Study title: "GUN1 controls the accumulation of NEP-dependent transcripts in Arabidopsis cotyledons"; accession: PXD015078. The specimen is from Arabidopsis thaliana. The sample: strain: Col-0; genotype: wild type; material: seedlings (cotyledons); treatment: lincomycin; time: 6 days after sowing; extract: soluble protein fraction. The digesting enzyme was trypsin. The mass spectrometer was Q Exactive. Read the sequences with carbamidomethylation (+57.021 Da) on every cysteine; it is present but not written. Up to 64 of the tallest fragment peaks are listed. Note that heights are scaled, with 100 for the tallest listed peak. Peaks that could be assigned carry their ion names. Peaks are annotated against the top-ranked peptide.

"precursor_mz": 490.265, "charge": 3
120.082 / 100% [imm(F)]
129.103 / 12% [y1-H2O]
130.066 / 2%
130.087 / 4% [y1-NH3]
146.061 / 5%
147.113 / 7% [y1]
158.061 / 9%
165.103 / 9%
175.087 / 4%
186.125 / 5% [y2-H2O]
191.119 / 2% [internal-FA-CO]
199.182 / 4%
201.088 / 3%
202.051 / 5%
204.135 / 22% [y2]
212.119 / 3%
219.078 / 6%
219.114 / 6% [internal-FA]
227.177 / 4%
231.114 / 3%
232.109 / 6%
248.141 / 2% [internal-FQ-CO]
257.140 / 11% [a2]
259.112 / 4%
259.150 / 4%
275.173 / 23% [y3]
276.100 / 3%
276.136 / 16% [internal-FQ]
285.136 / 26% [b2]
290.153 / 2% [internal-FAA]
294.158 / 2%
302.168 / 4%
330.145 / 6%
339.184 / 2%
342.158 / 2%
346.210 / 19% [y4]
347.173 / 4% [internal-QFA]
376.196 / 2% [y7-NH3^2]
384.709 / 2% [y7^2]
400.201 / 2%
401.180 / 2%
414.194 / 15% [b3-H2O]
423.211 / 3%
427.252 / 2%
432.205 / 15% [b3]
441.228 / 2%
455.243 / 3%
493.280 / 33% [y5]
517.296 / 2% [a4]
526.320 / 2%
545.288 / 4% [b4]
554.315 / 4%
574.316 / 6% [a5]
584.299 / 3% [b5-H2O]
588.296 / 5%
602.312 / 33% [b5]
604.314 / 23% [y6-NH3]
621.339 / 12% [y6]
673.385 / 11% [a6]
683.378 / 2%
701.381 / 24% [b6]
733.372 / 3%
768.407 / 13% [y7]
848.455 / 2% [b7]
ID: HFFIGVFQFAAGK, secure, 99%
PTMs: none | Calculated monoisotopic mass: 1467.7663 Da | Share of listed intensity explained: 79% | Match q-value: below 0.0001 | Residues the ladder does not order: H1-F2